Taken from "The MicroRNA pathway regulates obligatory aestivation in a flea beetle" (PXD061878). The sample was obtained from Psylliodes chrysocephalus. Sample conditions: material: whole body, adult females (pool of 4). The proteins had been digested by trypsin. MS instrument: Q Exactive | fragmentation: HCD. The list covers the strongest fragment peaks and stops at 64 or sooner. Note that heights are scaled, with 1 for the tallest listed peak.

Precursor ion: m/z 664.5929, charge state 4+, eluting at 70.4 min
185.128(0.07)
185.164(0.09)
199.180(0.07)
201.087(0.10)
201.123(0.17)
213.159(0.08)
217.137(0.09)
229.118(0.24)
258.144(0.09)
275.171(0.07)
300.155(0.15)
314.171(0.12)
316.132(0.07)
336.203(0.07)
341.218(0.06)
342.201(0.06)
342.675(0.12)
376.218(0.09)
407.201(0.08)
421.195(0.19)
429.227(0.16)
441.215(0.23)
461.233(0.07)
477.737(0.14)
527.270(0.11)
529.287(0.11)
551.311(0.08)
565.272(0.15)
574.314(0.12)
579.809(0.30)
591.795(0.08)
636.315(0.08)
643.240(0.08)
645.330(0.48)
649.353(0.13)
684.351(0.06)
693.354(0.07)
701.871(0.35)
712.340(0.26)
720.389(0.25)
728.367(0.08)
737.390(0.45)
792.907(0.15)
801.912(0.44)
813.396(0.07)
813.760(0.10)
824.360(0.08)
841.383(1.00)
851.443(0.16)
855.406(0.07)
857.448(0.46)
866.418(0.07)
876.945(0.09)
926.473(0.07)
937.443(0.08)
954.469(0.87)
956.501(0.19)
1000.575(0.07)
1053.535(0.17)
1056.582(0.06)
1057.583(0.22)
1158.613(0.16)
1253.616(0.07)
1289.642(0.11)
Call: VVHDNFEIVEALMTTVHATTATQK
Certainty: near certain, 99%
Theoretical neutral mass: 2654.3374 Da; Precursor error: +1.9 ppm; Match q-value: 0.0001; Protein match: Glyceraldehyde-3-phosphate dehydrogenase (PSYICH_LOCUS6819, A0A9P0CQT7); Taxon: Psylliodes chrysocephalus; Stretches of unproven order: V1-H3, D4-N5, T15-V16, T19-A21, Q23-K24
Peaks accounted for:
185.128: internal AL
185.164: internal IV-28
201.087: internal EA
201.123: internal TV
213.159: internal IV
229.118: internal VE
258.144: y2-17
275.171: y2
300.155: internal VEA
314.171: internal EAL
336.203: b3
342.201: internal EIV
376.218: y3
421.195: b7^2+
429.227: y8^2+
477.737: b8^2+
527.270: b9^2+
529.287: y10^2+
565.272: b5
579.809: y11^2+
591.795: b10^2+
645.330: y12^2+
649.353: y6
684.351: a6
693.354: y13-17^2+
701.871: y13^2+
712.340: b6
720.389: y7
737.390: y14^2+
792.907: y15-18^2+
801.912: y15^2+
824.360: b7-17
841.383: b7
851.443: y16^2+
857.448: y8
926.473: a8
937.443: b8-17
954.469: b8
1053.535: b9
1158.613: y11
1253.616: b11
1289.642: y12